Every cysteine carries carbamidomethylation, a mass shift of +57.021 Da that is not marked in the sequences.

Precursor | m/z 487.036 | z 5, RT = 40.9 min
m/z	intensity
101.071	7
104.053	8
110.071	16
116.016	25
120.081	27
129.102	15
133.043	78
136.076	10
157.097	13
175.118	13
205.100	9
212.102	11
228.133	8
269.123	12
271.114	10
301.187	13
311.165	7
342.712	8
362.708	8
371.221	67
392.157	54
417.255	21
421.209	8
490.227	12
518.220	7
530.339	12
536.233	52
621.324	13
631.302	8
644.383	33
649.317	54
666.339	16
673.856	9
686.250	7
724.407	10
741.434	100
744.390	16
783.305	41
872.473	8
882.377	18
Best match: KYEDICPSTHNMDVPNIKRN
Confidence: probable
Other candidates: none
PTMs: only the fixed ones | Chemical formula: C102H163N31O34S2 | Intensity explained: 61% | Bond coverage: 7 of 19 | Measured neutral mass: 2430.144 Da
Ions assigned:
M immonium: 104.053
H immonium: 110.071
C(cam) immonium: 133.043
Y immonium: 136.076
PN internal: 212.102
NI internal: 228.133
y6-17^2: 362.708
y6^2: 371.221
y3: 417.255
b3: 421.209
b4-18: 518.220
y4: 530.339
b4: 536.233
a5: 621.324
b5-18: 631.302
y5: 644.383
b5: 649.317
y6-17: 724.407
y6: 741.434

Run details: The sample comes from Homo sapiens. Sample details: extract: diGly (K-epsilon-GG) ubiquitin remnant enrichment; method: triplex SILAC (light/medium/heavy), basic reversed-phase fractionation, Q Exactive; silac mix: light lenalidomide 1 uM, medium lenalidomide 0.1 uM, heavy DMSO; fraction: 5. The spectra were recorded with HCD fragmentation.